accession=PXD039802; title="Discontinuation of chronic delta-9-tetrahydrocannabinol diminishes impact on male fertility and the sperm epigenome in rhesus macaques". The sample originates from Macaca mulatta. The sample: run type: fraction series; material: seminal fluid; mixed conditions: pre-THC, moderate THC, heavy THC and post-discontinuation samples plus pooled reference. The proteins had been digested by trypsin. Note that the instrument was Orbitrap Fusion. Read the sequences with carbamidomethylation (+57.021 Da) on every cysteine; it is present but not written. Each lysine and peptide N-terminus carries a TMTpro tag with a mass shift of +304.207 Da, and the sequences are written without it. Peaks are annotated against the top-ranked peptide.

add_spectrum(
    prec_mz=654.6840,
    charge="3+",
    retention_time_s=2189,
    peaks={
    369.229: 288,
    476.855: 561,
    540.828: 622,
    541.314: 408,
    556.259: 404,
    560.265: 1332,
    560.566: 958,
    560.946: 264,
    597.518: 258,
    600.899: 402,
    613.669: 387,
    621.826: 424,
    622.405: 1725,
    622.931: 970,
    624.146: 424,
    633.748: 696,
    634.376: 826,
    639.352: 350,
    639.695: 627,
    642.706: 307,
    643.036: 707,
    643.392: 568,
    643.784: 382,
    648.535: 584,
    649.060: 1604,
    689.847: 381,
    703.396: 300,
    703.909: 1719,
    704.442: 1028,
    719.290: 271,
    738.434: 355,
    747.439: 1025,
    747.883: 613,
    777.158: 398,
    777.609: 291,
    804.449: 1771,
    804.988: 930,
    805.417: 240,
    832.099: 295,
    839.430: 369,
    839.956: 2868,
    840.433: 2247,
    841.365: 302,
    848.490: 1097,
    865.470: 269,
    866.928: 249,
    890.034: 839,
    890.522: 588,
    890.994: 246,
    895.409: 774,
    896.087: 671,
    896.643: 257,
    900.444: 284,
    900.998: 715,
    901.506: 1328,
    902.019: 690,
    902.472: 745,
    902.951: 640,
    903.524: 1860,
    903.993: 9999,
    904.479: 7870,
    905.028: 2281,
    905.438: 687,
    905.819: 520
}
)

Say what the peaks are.
556.259: y5, 719.290: y6, 540.828: b4^2, 703.909: b6^2, 747.439: b7^2, 804.449: b8^2, 839.956: b9^2, 903.993: b10^2, 738.434: b7-H2O^2

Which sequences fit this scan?
KSQQYYSNAQH
Certainty: very high

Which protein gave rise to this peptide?
Semenogelin II (A0A5F8AN13), residues 75 to 85 (shared; other genes: 2).

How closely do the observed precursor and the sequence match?
theoretical_mz=654.6823; error=+2.5 ppm.

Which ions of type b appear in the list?
b4, b6, b7, b8, b9 and b10.

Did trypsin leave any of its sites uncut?
1 altogether: after K1.